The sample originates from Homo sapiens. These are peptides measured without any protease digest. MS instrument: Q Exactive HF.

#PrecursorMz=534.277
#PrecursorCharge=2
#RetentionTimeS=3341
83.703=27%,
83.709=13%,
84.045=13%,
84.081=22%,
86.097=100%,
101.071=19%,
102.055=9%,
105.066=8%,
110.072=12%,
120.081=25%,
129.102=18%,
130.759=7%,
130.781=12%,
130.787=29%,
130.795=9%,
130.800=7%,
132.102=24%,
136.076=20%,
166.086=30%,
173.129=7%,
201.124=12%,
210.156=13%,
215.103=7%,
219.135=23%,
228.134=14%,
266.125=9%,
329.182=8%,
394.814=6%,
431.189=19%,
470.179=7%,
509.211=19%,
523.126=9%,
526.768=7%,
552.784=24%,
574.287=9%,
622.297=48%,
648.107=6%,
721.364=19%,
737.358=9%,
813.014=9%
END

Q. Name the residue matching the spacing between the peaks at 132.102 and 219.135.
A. The distance between the peaks is 87.033, which fits the residue mass of serine (S), 87.032.

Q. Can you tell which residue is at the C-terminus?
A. Leucine or isoleucine (L/I)

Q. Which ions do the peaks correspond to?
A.
y1 +L	132.102
y2 +S	219.135
b2 +HQ	266.125
b4 +NE	509.211
b5 +I	622.297
b6 +V	721.364
y2-H2O	201.124
y3-H2O	329.182
Imm-E-H2O	84.045
Imm-L/I	86.097
Imm-Q	101.071
Imm-E	102.055
Imm-H	110.072

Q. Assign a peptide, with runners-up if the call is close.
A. HQNEIVQSL
Certainty: almost certain, 99%

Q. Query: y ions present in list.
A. y1 and y2.

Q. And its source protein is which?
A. Small subunit processome component 20 homolog (UTP20, O75691), residues 84 to 92.

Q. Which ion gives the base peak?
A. It is Imm-L/I at m/z 86.097: the immonium ion of leucine or isoleucine.